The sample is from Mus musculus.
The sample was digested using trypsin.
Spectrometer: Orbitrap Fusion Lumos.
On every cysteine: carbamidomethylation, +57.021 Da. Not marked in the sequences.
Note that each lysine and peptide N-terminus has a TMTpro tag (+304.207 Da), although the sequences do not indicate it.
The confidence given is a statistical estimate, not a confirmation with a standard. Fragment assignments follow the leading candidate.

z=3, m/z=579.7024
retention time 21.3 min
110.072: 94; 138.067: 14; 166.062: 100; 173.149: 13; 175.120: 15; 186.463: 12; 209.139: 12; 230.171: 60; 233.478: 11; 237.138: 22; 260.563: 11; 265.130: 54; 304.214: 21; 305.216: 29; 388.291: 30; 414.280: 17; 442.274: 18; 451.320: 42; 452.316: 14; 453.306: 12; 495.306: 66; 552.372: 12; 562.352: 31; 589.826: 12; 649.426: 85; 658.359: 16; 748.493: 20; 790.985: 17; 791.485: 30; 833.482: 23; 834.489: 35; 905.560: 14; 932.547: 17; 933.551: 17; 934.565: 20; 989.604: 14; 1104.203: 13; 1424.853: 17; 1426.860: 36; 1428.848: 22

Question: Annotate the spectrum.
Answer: [(110.072, "imm. H"), (305.216, "cleaved tag"), (414.280, "a1"), (442.274, "b1"), (451.320, "y1"), (495.306, "b3++"), (552.372, "y2"), (649.426, "y3"), (748.493, "y4"), (989.604, "b3")]

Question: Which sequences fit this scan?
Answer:
  HKDVPTK (very high)